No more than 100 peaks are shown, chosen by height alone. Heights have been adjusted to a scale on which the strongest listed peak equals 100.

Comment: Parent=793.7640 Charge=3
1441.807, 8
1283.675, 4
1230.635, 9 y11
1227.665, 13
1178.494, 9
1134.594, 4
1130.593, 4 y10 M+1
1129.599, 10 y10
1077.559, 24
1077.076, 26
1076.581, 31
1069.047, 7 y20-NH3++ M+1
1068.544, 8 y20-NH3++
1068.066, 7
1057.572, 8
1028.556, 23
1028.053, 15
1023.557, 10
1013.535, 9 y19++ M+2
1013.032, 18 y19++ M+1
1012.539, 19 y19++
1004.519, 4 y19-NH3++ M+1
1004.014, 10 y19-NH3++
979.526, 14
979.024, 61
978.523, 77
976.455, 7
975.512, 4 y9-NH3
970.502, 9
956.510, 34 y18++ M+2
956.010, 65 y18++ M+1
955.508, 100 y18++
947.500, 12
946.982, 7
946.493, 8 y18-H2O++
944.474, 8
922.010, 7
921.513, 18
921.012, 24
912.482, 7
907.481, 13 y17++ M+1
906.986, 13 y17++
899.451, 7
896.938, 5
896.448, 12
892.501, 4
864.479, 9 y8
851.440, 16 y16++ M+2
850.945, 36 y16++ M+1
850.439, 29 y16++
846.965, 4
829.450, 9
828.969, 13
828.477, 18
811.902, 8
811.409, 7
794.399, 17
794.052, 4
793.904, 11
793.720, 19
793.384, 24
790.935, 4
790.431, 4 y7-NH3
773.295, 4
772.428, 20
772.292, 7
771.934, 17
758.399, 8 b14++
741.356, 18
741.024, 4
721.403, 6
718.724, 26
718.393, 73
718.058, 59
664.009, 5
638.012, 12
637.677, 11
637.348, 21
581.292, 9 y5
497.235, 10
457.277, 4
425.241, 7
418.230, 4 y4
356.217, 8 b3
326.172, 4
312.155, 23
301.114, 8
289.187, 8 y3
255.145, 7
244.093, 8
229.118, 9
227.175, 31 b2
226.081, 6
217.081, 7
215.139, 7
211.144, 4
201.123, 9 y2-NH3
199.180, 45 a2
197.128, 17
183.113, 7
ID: LLENPLGQNGLTHQGLLYEAAK
Reliability: confident, 99%
Modifications: none | Chemical formula: C106H171N29O33 | Calculated monoisotopic mass: 2378.2594 Da | Explained intensity: 35% | Bonds covered: 11 of 21 | Source protein: Isoleucine--tRNA ligase, cytoplasmic (IARS1, P41252) | Residues: 1195-1216 | Measured neutral mass: 2378.270 Da | Order not fixed by the main ion series: G7-L11, H13-Q14, G15-L17, A20-K22

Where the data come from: The sample is from Homo sapiens. Sample details: run type: fraction series; material: cell lysate tryptic digest; method: 2D SCX-RP UHPLC-MS/MS, long gradients; fraction: SCX 50 mM salt step. Spectra were acquired by HCD fragmentation.